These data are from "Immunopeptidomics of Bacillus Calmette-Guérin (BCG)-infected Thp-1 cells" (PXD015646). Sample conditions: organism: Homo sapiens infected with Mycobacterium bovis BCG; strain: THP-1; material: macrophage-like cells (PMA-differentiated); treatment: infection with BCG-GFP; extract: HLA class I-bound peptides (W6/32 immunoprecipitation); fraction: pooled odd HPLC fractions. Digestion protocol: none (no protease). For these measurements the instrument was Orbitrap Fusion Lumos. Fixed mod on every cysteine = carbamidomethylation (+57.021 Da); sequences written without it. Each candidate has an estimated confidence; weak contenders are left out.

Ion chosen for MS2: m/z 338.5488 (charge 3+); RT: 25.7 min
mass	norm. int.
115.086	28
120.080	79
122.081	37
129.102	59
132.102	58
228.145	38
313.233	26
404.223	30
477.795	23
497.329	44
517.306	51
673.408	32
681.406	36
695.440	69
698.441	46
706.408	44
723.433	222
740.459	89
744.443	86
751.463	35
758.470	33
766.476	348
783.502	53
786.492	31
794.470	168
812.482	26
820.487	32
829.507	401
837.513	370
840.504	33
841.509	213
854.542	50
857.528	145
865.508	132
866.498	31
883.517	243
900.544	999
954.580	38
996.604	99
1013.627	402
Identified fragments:
* 132.102 = y1
* 228.145 = b2
* 313.233 = a3
* 497.329 = b4
* 517.306 = y5
* 673.408 = y6
* 723.433 = b6-NH3
* 740.459 = b6
* 786.492 = y7
* 794.470 = b7-NH3
* 840.504 = y8-NH3
* 857.528 = y8
* 865.508 = b8-NH3
* 1013.627 = p
First choice: RALRSRAAL, 99%
Mods: none
Molecular formula: C42H80N18O11
Monoisotopic mass: 1012.6254 Da
Precursor mass error: -0.8 ppm
Backbone bonds with an ion: 6 of 8
Source protein: Prolyl 3-hydroxylase 1 (P3H1, Q32P28)
Neutral mass: 1012.625 Da
Order not fixed by the main ion series: S5-R6